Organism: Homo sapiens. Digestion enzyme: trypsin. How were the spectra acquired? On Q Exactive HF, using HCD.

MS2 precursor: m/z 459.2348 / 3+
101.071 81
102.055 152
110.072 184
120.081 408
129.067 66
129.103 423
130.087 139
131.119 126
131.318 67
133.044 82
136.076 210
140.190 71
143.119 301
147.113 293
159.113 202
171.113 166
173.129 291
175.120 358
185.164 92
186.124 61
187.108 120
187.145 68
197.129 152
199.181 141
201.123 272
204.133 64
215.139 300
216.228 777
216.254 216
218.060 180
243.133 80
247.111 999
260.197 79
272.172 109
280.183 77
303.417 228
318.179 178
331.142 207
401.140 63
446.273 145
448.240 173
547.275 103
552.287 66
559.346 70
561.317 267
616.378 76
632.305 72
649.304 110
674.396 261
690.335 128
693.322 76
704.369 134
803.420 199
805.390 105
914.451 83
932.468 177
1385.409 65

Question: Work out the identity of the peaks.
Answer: 147.113 [y(1)]; 204.133 [y(2)]; 318.179 [y(3)]; 446.273 [y(4)]; 559.346 [y(5)]; 280.183 [y(5)^2]; 674.396 [y(6)]; 803.420 [y(7)]; 932.468 [y(8)]; 331.142 [b(3)]; 129.103 [y(1)-H2O]; 130.087 [y(1)-NH3]; 186.124 [y(2)-H2O]; 187.108 [y(2)-NH3]; 914.451 [y(8)-H2O]; 102.055 [immonium E]; 133.044 [immonium C(cam)]

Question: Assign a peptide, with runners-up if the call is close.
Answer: IC(+57.02)GLEEDLKNGK [95%]

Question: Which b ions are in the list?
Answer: b3.

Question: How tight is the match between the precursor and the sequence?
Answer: The m/z calculates to 459.2344, so the error is +0.9 ppm.